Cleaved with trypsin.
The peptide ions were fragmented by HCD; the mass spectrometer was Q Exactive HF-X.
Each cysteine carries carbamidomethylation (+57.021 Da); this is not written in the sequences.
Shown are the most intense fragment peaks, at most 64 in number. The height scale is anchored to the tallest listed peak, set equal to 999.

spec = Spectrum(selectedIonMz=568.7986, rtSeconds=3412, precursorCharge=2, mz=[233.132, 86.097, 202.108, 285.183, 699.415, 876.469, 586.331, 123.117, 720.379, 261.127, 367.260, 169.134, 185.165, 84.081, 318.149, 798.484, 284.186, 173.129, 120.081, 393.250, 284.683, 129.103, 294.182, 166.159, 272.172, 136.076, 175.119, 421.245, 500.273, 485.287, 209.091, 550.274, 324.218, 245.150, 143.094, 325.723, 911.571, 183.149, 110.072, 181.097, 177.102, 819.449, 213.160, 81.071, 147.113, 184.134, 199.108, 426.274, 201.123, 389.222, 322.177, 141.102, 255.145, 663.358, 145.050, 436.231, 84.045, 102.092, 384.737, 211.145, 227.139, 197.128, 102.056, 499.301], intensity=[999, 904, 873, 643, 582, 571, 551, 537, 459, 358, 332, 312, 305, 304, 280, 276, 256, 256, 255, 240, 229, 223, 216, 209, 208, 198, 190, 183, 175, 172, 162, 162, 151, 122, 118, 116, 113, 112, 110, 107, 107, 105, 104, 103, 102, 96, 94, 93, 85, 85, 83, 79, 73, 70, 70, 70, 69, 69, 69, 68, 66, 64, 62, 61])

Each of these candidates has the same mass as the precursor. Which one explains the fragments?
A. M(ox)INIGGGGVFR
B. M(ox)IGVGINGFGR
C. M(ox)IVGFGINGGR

Selected: B, M(ox)IGVGINGFGR. b and y ions matched to peaks: 3 for A, 9 for B and 4 for C.

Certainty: 0.99
Ions assigned: {"a2": 233.132, "imm(L/I)": 86.097, "y9": 876.469, "y7": 720.379, "b2": 261.127, "b3": 318.149, "imm(F)": 120.081, "y1": 175.119, "y5": 550.274, "y8": 819.449, "y6": 663.358, "y4": 436.231, "b2-64": 197.128}
Probable co-eluting peptide: EPIVISNIPR, charge 2, m/z 569.33; its peaks: y2 272.172, y4 499.301, y5 586.331, y6 699.415, y7 798.484, y8 911.571